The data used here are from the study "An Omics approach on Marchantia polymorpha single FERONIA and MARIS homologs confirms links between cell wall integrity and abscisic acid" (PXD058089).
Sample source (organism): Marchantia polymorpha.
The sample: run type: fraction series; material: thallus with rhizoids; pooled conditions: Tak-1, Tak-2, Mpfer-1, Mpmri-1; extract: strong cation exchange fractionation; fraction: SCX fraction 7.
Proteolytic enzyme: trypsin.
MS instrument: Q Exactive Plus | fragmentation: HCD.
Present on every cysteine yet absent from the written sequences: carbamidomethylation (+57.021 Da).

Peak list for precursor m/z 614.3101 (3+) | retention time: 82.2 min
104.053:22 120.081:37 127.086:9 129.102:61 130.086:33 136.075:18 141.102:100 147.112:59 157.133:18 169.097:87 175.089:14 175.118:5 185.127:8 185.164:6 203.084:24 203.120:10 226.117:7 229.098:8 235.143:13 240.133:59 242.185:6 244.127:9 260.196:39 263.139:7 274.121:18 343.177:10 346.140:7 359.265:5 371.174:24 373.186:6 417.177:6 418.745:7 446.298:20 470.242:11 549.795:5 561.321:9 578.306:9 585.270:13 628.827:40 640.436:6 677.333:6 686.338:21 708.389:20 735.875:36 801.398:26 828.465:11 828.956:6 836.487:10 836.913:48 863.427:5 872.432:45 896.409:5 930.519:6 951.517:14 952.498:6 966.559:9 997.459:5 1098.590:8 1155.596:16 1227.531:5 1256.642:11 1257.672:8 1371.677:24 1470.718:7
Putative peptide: PAAMVDTGFDKFDSVLK
ID confidence: very high
Calculated mass: 1839.9077 Da | Bond coverage: 16 of 16 | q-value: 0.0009 | Protein match: Thioredoxin domain-containing protein (AXG93_3105s1050, A0A176WJ45) | Residues: 128-144 | Taxon: Marchantia polymorpha
Fragment assignments: 104.053 M immonium; 120.081 F immonium; 129.102 y1-H2O; 130.086 y1-NH3; 141.102 a2; 147.112 y1; 169.097 b2; 175.089 int(AM-CO); 203.084 int(AM); 240.133 b3; 242.185 y2-H2O; 244.127 int(DK); 260.196 y2; 274.121 int(AAM); 343.177 a4; 346.140 int(MVD); 359.265 y3; 371.174 b4; 417.177 int(AMVD); 418.745 y7^2; 446.298 y4; 470.242 b5; 549.795 y9^2; 561.321 y5; 578.306 y10^2; 585.270 b6; 628.827 y11^2; 677.333 y12-H2O^2; 686.338 y12^2; 708.389 y6; 735.875 y13^2; 801.398 y14^2; 836.487 y7; 836.913 y15^2; 863.427 y16-H2O^2; 872.432 y16^2; 951.517 y8; 1098.590 y9; 1155.596 y10; 1256.642 y11; 1371.677 y12